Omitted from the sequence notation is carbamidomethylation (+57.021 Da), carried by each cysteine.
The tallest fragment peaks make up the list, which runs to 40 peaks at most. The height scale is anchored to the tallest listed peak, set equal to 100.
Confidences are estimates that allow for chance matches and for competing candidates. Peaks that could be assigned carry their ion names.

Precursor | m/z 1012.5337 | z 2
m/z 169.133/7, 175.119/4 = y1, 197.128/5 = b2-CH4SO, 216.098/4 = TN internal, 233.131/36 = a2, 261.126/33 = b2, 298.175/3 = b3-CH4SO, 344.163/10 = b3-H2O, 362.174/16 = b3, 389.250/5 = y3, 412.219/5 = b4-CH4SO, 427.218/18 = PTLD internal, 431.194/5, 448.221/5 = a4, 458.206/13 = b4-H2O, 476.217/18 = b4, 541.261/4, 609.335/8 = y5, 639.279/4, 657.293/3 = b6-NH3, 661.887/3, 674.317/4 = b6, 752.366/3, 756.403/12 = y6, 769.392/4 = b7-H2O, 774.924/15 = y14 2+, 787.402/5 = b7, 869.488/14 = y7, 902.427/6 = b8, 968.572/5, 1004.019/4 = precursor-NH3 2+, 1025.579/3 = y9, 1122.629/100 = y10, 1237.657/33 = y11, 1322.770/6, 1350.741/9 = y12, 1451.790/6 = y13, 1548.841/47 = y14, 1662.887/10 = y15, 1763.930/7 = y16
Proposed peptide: M(ox)ITNPTLDPGVIFGYLTR (0.99)
Modified residues: oxidation on M1; Monoisotopic mass: 2023.0448 Da; Mass error: +3.9 ppm; Share of listed intensity explained: 93%; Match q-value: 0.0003

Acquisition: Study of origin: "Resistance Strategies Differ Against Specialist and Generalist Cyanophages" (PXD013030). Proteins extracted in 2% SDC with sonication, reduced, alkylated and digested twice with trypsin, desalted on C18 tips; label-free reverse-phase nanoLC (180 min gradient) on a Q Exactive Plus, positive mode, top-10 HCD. Sample conditions: organism: Synechococcus; treatment: cyanophage infection. Enzyme used for proteolysis: trypsin. Fragmentation mode: HCD.